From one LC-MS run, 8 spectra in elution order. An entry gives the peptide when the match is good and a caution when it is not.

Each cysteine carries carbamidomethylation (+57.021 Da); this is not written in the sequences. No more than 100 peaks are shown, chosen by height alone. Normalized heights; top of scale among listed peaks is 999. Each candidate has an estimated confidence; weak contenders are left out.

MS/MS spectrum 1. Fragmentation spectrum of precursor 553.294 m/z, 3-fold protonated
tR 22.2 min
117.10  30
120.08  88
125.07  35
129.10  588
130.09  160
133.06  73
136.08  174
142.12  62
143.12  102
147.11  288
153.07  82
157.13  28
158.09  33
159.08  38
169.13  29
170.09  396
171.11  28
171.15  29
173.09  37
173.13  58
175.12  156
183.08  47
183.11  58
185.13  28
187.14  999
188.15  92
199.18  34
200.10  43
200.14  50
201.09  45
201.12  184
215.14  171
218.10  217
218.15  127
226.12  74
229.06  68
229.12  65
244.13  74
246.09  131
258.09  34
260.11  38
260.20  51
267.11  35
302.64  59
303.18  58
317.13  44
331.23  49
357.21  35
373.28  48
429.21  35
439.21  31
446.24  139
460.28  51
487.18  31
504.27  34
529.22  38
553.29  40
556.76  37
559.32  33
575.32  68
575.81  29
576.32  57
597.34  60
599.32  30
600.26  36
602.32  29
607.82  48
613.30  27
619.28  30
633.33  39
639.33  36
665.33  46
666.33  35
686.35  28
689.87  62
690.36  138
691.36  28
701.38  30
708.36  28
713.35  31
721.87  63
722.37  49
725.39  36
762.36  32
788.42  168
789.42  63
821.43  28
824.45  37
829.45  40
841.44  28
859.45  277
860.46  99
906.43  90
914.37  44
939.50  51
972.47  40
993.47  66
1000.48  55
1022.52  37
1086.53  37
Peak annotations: 147.11: y1 +K, 218.15: y2 +A, 331.23: y3 +I, 460.28: y4 +E, 597.34: y5 +H, 725.39: y6 +Q, 824.45: y7 +V, 939.50: y8 +D, 1086.53: y9 +M(+15.99), 607.82: y10(2+) +K, 665.33: y11(2+) +D, 721.87: y12(2+) +L, 215.14: b2 +TI, 129.10: y1-H2O, 130.09: y1-NH3, 200.14: y2-H2O, 201.12: y2-NH3, 708.36: y6-NH3, 1022.52: y9-CH4SO, 575.81: y10-CH4SO(2+), 633.33: y11-CH4SO(2+), 689.87: y12-CH4SO(2+), 713.35: y12-NH3(2+), 187.14: a2, 357.21: internal LDK, 188.15: a2 isotope, 576.32: y10-CH4SO(2+) isotope, 722.37: y12(2+) isotope
Best match: TILDKM(+15.99)DVQHEIAK with an M+1 precursor - 99%

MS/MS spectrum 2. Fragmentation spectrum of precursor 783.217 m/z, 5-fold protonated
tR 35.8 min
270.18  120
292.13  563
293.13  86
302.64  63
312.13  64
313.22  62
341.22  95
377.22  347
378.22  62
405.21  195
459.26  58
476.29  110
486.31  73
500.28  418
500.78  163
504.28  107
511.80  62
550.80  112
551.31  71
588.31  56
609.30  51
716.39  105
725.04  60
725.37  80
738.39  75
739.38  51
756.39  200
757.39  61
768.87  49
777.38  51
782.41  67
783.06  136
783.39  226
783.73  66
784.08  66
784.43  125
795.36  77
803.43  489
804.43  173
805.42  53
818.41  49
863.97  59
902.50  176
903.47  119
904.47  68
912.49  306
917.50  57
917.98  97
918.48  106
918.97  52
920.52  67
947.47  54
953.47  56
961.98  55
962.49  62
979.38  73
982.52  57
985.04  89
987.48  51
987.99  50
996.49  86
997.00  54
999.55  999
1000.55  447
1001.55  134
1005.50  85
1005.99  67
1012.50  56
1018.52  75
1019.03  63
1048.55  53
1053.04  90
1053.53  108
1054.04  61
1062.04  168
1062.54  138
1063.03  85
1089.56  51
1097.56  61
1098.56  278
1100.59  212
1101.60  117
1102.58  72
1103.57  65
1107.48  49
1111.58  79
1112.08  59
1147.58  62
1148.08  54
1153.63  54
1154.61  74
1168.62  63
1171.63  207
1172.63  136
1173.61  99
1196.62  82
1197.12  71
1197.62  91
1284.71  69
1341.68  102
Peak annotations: 486.31: y4, 716.39: y6 +TE, 803.43: y7 +S, 902.50: y8 +V, 999.55: y9 +P, 500.28: y9(2+), 1100.59: y10 +T, 550.80: y10(2+), 1171.63: y11 +A, 1284.71: y12 +I, 1098.56: y30(3+), 292.13: b3 +YAG, 405.21: b4 +L, 504.28: b5 +V, 982.52: y9-NH3, 1153.63: y11-H2O, 1154.61: y11-NH3, 947.47: b17-H2O(2+), 377.22: a4, 476.29: a5, 270.18: internal GLV, 341.22: internal AGLV, 293.13: b3 isotope, 378.22: a4 isotope, 500.78: y9(2+) isotope, 551.31: y10(2+) isotope, 804.43: y7 isotope, 1000.55: y9 isotope, 1001.55: y9 2nd isotope, 1101.60: y10 isotope, 1172.63: y11 isotope
Best match: YAGLVLSVNEIHRDDNDKISSISVIATPVSTENKPK with an M+2 precursor - 75% / YAGLVLSVNEIHRDDN(+0.98)DKISSISVIATPVSTENKPK with an M+1 precursor - 5%
Deamidation and a 13C precursor both add about 1 Da.

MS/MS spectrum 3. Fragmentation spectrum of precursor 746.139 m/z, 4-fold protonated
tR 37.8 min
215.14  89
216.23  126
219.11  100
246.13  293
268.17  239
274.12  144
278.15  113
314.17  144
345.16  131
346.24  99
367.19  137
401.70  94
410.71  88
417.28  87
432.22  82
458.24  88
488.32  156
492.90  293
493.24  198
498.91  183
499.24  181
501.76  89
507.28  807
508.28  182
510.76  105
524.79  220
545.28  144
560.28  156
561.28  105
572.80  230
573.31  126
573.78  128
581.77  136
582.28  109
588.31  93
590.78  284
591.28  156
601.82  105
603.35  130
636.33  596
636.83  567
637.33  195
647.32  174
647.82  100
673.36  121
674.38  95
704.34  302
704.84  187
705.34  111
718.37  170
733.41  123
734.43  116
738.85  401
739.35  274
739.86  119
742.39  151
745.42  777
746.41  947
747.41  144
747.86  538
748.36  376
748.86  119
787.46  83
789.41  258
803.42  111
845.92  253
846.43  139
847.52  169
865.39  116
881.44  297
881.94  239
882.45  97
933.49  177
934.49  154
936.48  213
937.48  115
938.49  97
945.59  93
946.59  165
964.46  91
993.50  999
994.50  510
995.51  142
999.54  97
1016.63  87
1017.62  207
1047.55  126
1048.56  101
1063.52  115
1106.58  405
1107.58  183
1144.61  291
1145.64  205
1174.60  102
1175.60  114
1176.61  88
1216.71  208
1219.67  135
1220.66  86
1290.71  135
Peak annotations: 346.24: y3 +AKK, 417.28: y4 +A, 488.32: y5 +A, 603.35: y6 +D, 718.37: y7 +D, 789.41: y8 +A, 936.48: y9 +F, 993.50: y10 +G, 1106.58: y11 +L, 1219.67: y12 +L, 1290.71: y13 +A, 507.28: b4, 367.19: b6(2+) +PE, 410.71: b7(2+) +S, 933.49: b8 +I, 510.76: b9(2+) +S, 590.78: b10(2+) +C, 647.32: b11(2+) +I, 704.34: b12(2+) +N, 747.86: b13(2+) +S, 498.91: b13(3+), 845.92: b15(2+) +PV, 881.44: b16(2+) +A, 545.28: y11-NH3(2+), 601.82: y12-NH3(2+), 401.70: b7-H2O(2+), 458.24: b8-H2O(2+), 501.76: b9-H2O(2+), 581.77: b10-H2O(2+), 738.85: b13-H2O(2+), 219.11: internal FA, 246.13: internal CI-CO, 268.17: internal PVA, 274.12: internal CI, 499.24: b13(3+) isotope, 508.28: b4 isotope, 582.28: b10-H2O(2+) isotope, 591.28: b10(2+) isotope, 647.82: b11(2+) isotope, 704.84: b12(2+) isotope, 705.34: b12(2+) 2nd isotope, 739.35: b13-H2O(2+) isotope, 739.86: b13-H2O(2+) 2nd isotope, 748.36: b13(2+) isotope, 748.86: b13(2+) 2nd isotope, 881.94: b16(2+) isotope, 882.45: b16(2+) 2nd isotope, 934.49: b8 isotope, 937.48: y9 isotope, 938.49: y9 2nd isotope, 994.50: y10 isotope, 995.51: y10 2nd isotope, 1107.58: y11 isotope, 1220.66: y12 isotope
Best match: RNVHPESISCINSPVALLGFADDAAAKK with an M+1 precursor - 99%

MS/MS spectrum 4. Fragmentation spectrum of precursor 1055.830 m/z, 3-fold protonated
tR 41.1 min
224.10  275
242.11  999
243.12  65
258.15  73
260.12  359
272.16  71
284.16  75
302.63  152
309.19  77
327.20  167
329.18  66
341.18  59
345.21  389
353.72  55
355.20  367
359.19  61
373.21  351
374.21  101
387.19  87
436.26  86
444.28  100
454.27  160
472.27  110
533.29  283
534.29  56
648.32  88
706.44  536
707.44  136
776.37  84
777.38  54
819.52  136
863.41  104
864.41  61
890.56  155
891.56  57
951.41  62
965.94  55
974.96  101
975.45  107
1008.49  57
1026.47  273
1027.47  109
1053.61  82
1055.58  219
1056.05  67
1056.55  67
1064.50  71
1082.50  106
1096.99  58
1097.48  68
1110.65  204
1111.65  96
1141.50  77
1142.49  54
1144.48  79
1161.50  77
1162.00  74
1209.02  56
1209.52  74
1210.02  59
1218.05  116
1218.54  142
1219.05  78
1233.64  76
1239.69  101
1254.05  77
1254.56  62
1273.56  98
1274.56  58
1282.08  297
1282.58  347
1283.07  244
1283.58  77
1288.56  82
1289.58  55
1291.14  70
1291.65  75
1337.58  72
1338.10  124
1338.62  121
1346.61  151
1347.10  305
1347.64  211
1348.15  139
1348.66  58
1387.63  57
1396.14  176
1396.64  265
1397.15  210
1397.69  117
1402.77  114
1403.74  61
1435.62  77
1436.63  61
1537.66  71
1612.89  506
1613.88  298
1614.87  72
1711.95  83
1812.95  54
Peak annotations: 533.29: y4, 648.32: y5 +D, 776.37: y7 +GA, 863.41: y8 +S, 1026.47: y9 +Y, 1141.50: y10 +D, 1288.56: y11 +F, 1435.62: y12 +F, 974.96: y16(2+), 1096.99: y18(2+) +ED, 1161.50: y19(2+) +E, 1218.05: y20(2+) +L, 1282.08: y22(2+) +GA, 1346.61: y23(2+) +E, 1396.14: y24(2+) +V, 260.12: b3 +AST, 373.21: b4 +I, 472.27: b5 +V, 258.15: y2-H2O, 387.19: y3-H2O, 965.94: y16-H2O(2+), 1209.02: y20-H2O(2+), 1273.56: y22-NH3(2+), 1337.58: y23-H2O(2+), 1338.10: y23-NH3(2+), 242.11: b3-H2O, 355.20: b4-H2O, 454.27: b5-H2O, 345.21: a4, 444.28: a5, 243.12: b3-H2O isotope, 374.21: b4 isotope, 534.29: y4 isotope, 777.38: y7 isotope, 864.41: y8 isotope, 1027.47: y9 isotope, 1097.48: y18(2+) isotope, 1162.00: y19(2+) isotope, 1209.52: y20-H2O(2+) isotope, 1210.02: y20-H2O(2+) 2nd isotope, 1282.58: y22(2+) isotope, 1283.07: y22(2+) 2nd isotope, 1283.58: y22(2+) 3rd isotope, 1347.10: y23(2+) isotope, 1396.64: y24(2+) isotope, 1397.15: y24(2+) 2nd isotope, 1436.63: y12 isotope
Best match: ASTIVEGALEEDERDIFFDYSGADKEEK with an M+2 precursor - 99%

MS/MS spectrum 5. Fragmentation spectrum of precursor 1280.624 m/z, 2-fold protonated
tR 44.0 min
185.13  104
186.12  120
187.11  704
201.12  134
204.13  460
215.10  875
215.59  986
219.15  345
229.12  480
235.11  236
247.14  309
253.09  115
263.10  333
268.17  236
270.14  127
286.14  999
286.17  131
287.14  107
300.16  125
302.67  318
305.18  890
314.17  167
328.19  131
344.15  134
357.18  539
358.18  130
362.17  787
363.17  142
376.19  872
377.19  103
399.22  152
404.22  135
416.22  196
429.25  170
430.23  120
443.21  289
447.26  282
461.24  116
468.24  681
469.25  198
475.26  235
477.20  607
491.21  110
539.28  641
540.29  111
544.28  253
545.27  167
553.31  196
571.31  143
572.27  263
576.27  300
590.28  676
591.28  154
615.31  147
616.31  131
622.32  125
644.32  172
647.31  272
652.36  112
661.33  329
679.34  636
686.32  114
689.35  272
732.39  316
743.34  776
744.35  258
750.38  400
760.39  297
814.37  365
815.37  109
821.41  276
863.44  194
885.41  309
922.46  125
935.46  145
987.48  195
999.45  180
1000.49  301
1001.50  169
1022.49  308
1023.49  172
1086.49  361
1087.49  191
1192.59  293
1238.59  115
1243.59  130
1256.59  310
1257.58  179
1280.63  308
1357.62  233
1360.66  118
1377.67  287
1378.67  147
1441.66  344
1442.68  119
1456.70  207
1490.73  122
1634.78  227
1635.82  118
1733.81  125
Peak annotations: 204.13: y2 +GK, 305.18: y3 +T, 468.24: y4 +Y, 539.28: y5 +A, 686.32: y6 +M(+15.99), 743.34: y7 +G, 814.37: y8 +A, 885.41: y9 +A, 999.45: y10 +N, 1086.49: y11 +S, 1256.59: y13 +GL, 1441.66: y15 +GQ, 821.41: y17(2+) +SL, 229.12: b2 +LD, 376.19: b3 +F, 475.26: b4 +V, 590.28: b5 +D, 689.35: b6 +V, 760.39: b7 +A, 1360.66: b14, 186.12: y2-H2O, 187.11: y2-NH3, 679.34: y7-CH4SO, 750.38: y8-CH4SO, 935.46: y10-CH4SO, 1022.49: y11-CH4SO, 1192.59: y13-CH4SO, 1238.59: y13-H2O, 1377.67: y15-CH4SO, 572.27: b5-H2O, 987.48: b10-H2O, 201.12: a2, 447.26: a4, 732.39: a7, 286.14: internal DVA, 314.17: internal VDV, 362.17: internal DFV, 461.24: internal FVDV, 477.20: internal DFVD, 287.14: internal DVA isotope, 363.17: internal DFV isotope, 377.19: b3 isotope, 469.25: y4 isotope, 591.28: b5 isotope, 744.35: y7 isotope, 815.37: y8 isotope, 1023.49: y11-CH4SO isotope, 1087.49: y11 isotope, 1257.58: y13 isotope, 1378.67: y15-CH4SO isotope, 1442.68: y15 isotope
Best match: LDFVDVATGSLGQGLSNAAGM(+15.99)AYTGK with an M+1 precursor - 99%

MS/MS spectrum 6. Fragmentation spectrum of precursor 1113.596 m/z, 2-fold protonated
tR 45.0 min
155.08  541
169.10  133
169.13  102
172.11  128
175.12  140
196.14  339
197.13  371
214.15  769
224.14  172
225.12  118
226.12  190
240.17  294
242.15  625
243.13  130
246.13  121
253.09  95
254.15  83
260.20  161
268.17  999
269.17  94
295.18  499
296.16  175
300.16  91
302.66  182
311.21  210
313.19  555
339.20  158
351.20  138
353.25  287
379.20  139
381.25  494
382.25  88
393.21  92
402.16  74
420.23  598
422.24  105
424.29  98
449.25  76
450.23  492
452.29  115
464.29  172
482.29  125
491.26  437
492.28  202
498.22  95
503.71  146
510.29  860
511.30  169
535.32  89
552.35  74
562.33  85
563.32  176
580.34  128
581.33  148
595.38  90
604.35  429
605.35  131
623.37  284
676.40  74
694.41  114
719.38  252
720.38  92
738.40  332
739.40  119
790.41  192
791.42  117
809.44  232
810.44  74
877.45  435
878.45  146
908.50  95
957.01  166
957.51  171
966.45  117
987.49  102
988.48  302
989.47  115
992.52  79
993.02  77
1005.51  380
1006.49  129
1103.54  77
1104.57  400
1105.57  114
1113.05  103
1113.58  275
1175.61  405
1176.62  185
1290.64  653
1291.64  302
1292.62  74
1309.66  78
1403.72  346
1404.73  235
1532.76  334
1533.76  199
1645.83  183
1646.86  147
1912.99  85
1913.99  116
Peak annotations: 260.20: y2 +LK, 420.23: y3 +C, 491.26: y4 +A, 604.35: y5 +L, 719.38: y6 +D, 790.41: y7 +A, 877.45: y8 +S, 1005.51: y9 +Q, 1104.57: y10 +V, 1175.61: y11 +A, 1290.64: y12 +D, 1403.72: y13 +I, 1532.76: y14 +E, 1645.83: y15 +L, 1912.99: y18 +PGL, 957.01: y18(2+), 992.52: y19(2+) +A, 242.15: b2 +QI, 313.19: b3 +A, 580.34: b6 +PGL, 987.49: y9-H2O, 988.48: y9-NH3, 224.14: b2-H2O, 225.12: b2-NH3, 295.18: b3-H2O, 296.16: b3-NH3, 393.21: b4-NH3, 449.25: b5-H2O, 450.23: b5-NH3, 563.32: b6-NH3, 676.40: b7-NH3, 214.15: a2, 552.35: a6, 155.08: internal PG, 169.10: internal AP, 226.12: internal APG, 243.13: internal LE, 268.17: internal PGL, 300.16: internal IDA, 339.20: internal IAPG, 381.25: internal PGLL, 402.16: internal QSAD, 510.29: internal PGLLE, 623.37: internal PGLLEI, 269.17: internal PGL isotope, 382.25: internal PGLL isotope, 511.30: internal PGLLE isotope, 605.35: y5 isotope, 720.38: y6 isotope, 791.42: y7 isotope, 878.45: y8 isotope, 957.51: y18(2+) isotope, 993.02: y19(2+) isotope, 1105.57: y10 isotope, 1176.62: y11 isotope, 1291.64: y12 isotope, 1404.73: y13 isotope, 1533.76: y14 isotope, 1913.99: y18 isotope
Best match: QIAPGLLEIDAVQSADLACLK with an M+1 precursor - 99%

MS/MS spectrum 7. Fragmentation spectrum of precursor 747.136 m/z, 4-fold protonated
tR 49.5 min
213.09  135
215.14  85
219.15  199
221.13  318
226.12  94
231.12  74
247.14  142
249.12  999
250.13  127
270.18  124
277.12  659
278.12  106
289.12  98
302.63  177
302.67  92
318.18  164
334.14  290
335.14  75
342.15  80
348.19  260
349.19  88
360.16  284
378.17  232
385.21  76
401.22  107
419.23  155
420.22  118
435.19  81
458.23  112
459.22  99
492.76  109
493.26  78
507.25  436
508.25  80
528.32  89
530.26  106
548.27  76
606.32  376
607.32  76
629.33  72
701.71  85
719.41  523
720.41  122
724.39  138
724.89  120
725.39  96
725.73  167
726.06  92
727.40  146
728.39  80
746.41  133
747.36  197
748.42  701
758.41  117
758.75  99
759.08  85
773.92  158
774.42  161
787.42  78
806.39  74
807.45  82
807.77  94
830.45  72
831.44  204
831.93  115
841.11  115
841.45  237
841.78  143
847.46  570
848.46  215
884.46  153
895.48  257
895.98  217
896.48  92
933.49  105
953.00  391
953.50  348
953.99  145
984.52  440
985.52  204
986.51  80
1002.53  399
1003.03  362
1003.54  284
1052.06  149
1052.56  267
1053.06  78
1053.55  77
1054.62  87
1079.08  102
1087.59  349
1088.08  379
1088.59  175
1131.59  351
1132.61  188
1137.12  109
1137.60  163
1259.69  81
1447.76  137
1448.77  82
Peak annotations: 420.22: y4, 507.25: y5 +S, 606.32: y6 +V, 719.41: y7 +L, 847.46: y8 +Q, 984.52: y9 +H, 492.76: y9(2+), 1131.59: y10 +F, 1259.69: y11 +K, 1447.76: y13 +ST, 724.39: y13(2+), 773.92: y14(2+) +V, 831.44: y15(2+) +D, 895.48: y16(2+) +K, 953.00: y17(2+) +D, 1002.53: y18(2+) +V, 1052.06: y19(2+) +V, 701.71: y19(3+), 1087.59: y20(2+) +A, 1137.12: y21(2+) +V, 758.41: y21(3+), 841.11: y23(3+) +TF, 334.14: b3 +GEF, 830.45: y8-NH3, 1079.08: y20-NH3(2+), 219.15: internal FV-CO, 221.13: internal TF-CO, 231.12: internal TF-H2O, 247.14: internal FV, 249.12: internal TF, 270.18: internal VAV, 277.12: internal EF, 318.18: internal FVA, 348.19: internal TFV, 360.16: internal FET-H2O, 378.17: internal FET, 385.21: internal AVVD, 419.23: internal TFVA, 458.23: internal VDKD, 250.13: internal TF isotope, 278.12: internal EF isotope, 335.14: b3 isotope, 349.19: internal TFV isotope, 493.26: y9(2+) isotope, 720.41: y7 isotope, 724.89: y13(2+) isotope, 725.39: y13(2+) 2nd isotope, 758.75: y21(3+) isotope, 759.08: y21(3+) 2nd isotope, 774.42: y14(2+) isotope, 831.93: y15(2+) isotope, 841.45: y23(3+) isotope, 841.78: y23(3+) 2nd isotope, 848.46: y8 isotope, 895.98: y16(2+) isotope, 896.48: y16(2+) 2nd isotope, 953.50: y17(2+) isotope, 953.99: y17(2+) 2nd isotope, 985.52: y9 isotope, 986.51: y9 2nd isotope, 1003.03: y18(2+) isotope, 1003.54: y18(2+) 2nd isotope, 1052.56: y19(2+) isotope, 1053.06: y19(2+) 2nd isotope, 1088.08: y20(2+) isotope, 1088.59: y20(2+) 2nd isotope, 1132.61: y10 isotope, 1448.77: y13 isotope
Best match: GEFETFVAVVDKDVSTKFHQLVSSASR with an M+2 precursor - 99%

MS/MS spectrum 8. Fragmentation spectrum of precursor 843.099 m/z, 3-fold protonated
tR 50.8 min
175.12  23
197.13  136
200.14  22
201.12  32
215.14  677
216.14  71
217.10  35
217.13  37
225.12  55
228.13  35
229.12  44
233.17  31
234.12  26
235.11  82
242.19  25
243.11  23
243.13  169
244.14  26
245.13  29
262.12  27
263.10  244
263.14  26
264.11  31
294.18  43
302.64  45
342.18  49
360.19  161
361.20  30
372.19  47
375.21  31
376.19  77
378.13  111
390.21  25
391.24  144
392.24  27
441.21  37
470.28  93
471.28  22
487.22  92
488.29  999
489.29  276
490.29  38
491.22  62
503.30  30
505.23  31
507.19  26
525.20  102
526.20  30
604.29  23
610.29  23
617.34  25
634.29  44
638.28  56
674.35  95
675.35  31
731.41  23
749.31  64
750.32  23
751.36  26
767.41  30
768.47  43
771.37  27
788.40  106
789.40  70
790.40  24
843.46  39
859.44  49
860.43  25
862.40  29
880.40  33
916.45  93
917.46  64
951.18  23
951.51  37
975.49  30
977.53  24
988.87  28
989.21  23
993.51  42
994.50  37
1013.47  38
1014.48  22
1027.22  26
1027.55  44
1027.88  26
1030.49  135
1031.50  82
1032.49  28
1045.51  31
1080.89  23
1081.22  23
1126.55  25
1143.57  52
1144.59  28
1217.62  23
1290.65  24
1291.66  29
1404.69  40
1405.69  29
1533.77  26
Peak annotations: 294.18: y2 +FK, 391.24: y3 +P, 488.29: y4 +P, 617.34: y5 +E, 674.35: y6 +G, 788.40: y7 +N, 859.44: y8 +A, 916.45: y9 +G, 1030.49: y10 +N, 1143.57: y11 +L, 1290.65: y12 +F, 1404.69: y13 +N, 243.13: b2 +EI, 390.21: b3 +F, 505.23: b4 +D, 880.40: b7 +FDL, 993.51: b8 +I, 470.28: y4-H2O, 771.37: y7-NH3, 1013.47: y10-NH3, 1126.55: y11-NH3, 225.12: b2-H2O, 372.19: b3-H2O, 487.22: b4-H2O, 634.29: b5-H2O, 749.31: b6-H2O, 862.40: b7-H2O, 975.49: b8-H2O, 1217.62: b10-H2O, 215.14: a2, 200.14: internal LN-CO, 201.12: internal DL-CO, 217.13: internal PF-CO, 228.13: internal LN, 229.12: internal DL, 234.12: internal NF-CO, 235.11: internal FD-CO, 242.19: internal IK, 243.11: internal NGA, 245.13: internal PF, 262.12: internal NF, 263.10: internal FD, 375.21: internal NFL, 376.19: internal IFD, 378.13: internal DFD, 491.22: internal DFDL, 503.30: internal IKNF, 525.20: internal FDFD, 216.14: a2 isotope, 244.14: b2 isotope, 264.11: internal FD isotope, 392.24: y3 isotope, 471.28: y4-H2O isotope, 489.29: y4 isotope, 490.29: y4 2nd isotope, 526.20: internal FDFD isotope, 675.35: y6 isotope, 750.32: b6-H2O isotope, 789.40: y7 isotope, 790.40: y7 2nd isotope, 917.46: y9 isotope, 1014.48: y10-NH3 isotope, 1031.50: y10 isotope, 1032.49: y10 2nd isotope, 1144.59: y11 isotope, 1291.66: y12 isotope, 1405.69: y13 isotope
Best match: EIFDFDLIKNFLNGANGEPPFK with an M+2 precursor - 99%

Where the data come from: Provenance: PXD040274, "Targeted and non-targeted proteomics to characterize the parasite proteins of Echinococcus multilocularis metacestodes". The analysed material came from Echinococcus multilocularis. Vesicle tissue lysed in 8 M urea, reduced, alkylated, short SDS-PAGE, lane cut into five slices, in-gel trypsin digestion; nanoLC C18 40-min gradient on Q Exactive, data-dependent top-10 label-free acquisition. Recorded for this sample: material: metacestode vesicle tissue; method: nanoLC C18, Q Exactive, data-dependent label-free. Digestion enzyme: trypsin. Acquired with HCD fragmentation.